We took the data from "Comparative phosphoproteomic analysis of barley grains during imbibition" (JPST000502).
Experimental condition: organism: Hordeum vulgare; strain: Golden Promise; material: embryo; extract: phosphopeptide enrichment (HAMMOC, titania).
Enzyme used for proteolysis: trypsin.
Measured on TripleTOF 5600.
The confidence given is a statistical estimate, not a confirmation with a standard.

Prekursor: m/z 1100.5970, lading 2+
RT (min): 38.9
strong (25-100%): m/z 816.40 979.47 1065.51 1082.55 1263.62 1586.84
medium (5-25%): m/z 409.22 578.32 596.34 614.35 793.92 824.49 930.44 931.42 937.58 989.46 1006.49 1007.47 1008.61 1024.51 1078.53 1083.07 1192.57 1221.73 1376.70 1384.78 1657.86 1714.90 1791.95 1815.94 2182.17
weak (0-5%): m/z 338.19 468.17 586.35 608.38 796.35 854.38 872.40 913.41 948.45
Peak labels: 338.19 y2; 409.22 y3; 816.40 y6; 979.47 y7; 1078.53 y8; 1192.57 y9; 1263.62 y10; 1376.70 y11; 1586.84 y13; 793.92 y13(2+); 1657.86 y14; 1714.90 y15; 1815.94 y16; 614.35 b7; 824.49 b9; 937.58 b10; 1008.61 b11; 1221.73 b13; 1384.78 b14; 1791.95 b17; 596.34 b7-18; 586.35 a7; 608.38 PLLANV internal
Assignment: LLASTGAPLLANVYPYFAYR
Estimated confidence: firm, 99%
Mods: none | Calculated monoisotopic mass: 2199.1728 Da | Precursor error: +3.0 ppm | Matched intensity: 65% | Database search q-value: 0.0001 | Neutral mass: 2199.179 Da | Order not shown by the fragments: L1-S4, P8-L9, P15-F17, Y19-R20